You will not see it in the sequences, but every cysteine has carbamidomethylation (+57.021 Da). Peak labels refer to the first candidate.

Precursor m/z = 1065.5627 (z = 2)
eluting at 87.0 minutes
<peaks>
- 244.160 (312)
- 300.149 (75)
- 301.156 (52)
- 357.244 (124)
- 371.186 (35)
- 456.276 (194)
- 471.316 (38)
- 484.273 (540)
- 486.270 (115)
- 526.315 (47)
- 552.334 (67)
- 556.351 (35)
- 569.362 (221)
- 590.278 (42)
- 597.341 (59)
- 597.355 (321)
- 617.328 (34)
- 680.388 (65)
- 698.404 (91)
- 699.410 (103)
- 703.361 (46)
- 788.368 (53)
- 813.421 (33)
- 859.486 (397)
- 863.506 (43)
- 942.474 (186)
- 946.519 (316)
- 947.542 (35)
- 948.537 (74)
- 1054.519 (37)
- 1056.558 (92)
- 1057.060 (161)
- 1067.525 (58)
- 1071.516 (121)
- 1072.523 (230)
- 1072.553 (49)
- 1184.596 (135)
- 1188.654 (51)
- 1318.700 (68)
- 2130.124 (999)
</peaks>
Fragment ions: 244.160 y2 +PK; 357.244 y3 +I; 859.486 y7; 946.519 y8 +S; 1188.654 y10 +EL; 371.186 b4; 484.273 b5 +L; 597.355 b6 +I; 698.404 b7 +T; 813.421 b8 +D; 942.474 b9 +E; 1071.516 b10 +E; 1184.596 b11 +L; 680.388 b7-H2O; 456.276 a5; 569.362 a6; 1056.558 prec-H2O²⁺; 1057.060 prec-NH3²⁺
Candidate: ALADLITDEELSPEYIIPK
Match confidence: secure
Mods: none | Mass error: -1.7 ppm | Share of listed intensity explained: 59% | Cleavages seen: 11 of 18 | Order not fixed by the main ion series: A1-D4, P13-I16, P18-K19

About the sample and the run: The enzyme used for digestion was trypsin.